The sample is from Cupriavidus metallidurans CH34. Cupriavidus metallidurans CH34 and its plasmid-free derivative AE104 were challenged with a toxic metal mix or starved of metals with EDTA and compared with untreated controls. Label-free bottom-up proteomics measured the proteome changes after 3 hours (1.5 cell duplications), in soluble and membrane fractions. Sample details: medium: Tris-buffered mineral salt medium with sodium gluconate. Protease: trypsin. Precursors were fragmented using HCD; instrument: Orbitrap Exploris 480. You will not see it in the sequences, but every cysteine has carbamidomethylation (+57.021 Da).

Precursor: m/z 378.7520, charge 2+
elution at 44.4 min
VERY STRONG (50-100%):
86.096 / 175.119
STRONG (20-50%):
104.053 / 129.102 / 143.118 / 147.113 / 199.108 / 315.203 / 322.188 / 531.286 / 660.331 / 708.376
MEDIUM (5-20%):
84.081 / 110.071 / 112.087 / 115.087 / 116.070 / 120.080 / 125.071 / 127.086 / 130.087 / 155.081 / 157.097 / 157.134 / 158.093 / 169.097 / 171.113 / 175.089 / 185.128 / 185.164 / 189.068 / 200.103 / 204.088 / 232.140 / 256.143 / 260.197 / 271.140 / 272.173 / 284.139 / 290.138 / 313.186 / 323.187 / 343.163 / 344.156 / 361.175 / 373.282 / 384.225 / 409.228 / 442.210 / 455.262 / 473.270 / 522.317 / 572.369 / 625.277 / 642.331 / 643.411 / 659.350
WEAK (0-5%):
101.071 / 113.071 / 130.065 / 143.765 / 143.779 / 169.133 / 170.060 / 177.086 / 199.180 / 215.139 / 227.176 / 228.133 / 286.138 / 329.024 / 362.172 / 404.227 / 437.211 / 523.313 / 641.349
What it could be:
1. LAAQLIK, probability 95%
Calculated monoisotopic mass: 755.4905 Da
Precursor error: -1.4 ppm
Backbone bonds with an ion: 5 of 6
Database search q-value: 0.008
Source protein: Peptidase M16-like protein (Probable peptidase signal peptide protein) (Rmet_0283, Q1LRQ7)
Species: Cupriavidus metallidurans
Residues the ladder does not order: A3-Q4
Peak annotations:
* 147.113 = y1
* 260.197 = y2
* 373.282 = y3
* 572.369 = y5
* 643.411 = y6
* 185.128 = b2
* 384.225 = b4
* 129.102 = y1-H2O
* 130.087 = y1-NH3
* 157.134 = a2
* 271.140 = int AAQ
* 313.186 = int AQL
* 84.081 = immonium K-NH3
* 86.096 = immonium L/I
* 101.071 = immonium Q
Probable second peptide in the scan: AVGVVGELHPR, charge 3, m/z 378.55; its peaks: b2 171.113, y1 175.119, b3 228.133, y2 272.173, y3 409.228, y4 522.317, y6 708.376